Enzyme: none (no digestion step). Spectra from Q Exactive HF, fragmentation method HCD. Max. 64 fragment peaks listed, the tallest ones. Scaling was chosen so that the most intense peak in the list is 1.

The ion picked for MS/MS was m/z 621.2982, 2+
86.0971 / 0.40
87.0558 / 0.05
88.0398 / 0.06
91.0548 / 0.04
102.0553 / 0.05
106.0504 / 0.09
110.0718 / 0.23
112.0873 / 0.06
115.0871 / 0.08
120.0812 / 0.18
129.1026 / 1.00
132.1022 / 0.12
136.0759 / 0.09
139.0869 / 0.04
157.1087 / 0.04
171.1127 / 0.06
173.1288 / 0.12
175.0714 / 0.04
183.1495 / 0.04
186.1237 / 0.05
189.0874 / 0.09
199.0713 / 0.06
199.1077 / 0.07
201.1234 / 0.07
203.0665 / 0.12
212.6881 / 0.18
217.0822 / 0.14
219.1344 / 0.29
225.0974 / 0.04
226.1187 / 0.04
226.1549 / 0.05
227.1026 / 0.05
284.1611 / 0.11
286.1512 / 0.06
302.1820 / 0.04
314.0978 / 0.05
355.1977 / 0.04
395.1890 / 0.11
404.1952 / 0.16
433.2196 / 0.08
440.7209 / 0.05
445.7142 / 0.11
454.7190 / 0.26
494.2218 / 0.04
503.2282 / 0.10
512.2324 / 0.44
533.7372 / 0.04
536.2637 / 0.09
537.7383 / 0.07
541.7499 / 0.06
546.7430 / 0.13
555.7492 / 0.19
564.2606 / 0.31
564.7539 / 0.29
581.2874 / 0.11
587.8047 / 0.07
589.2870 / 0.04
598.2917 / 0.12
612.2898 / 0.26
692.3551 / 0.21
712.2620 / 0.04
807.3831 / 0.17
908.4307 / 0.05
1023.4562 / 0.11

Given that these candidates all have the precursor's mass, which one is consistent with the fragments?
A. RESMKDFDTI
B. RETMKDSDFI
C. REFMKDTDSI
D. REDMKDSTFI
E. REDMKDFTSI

Pick C, REFMKDTDSI. Matched b and y ions by option: 3 for A, 3 for B, 13 for C, 3 for D and 6 for E.

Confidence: secure
Fragment annotation: 86.0971 -> immonium L/I, 88.0398 -> immonium D, 102.0553 -> immonium E, 112.0873 -> immonium R-NH3, 120.0812 -> immonium F, 132.1022 -> y1+, 175.0714 -> internal-DS-CO, 189.0874 -> internal-DT-CO, 199.0713 -> internal-DT-H2O, 201.1234 -> y2-H2O+, 203.0665 -> internal-DS, 217.0822 -> internal-DT, 219.1344 -> y2+, 286.1512 -> b2+, 395.1890 -> b6-H2O++, 404.1952 -> b6++, 433.2196 -> b3+, 445.7142 -> b7-H2O++, 454.7190 -> b7++, 503.2282 -> b8-H2O++, 512.2324 -> b8++, 536.2637 -> a4+, 546.7430 -> b9-H2O++, 555.7492 -> b9++, 564.2606 -> b4+, 612.2898 -> prec-H2O++, 692.3551 -> b5+, 807.3831 -> b6+, 908.4307 -> b7+, 1023.4562 -> b8+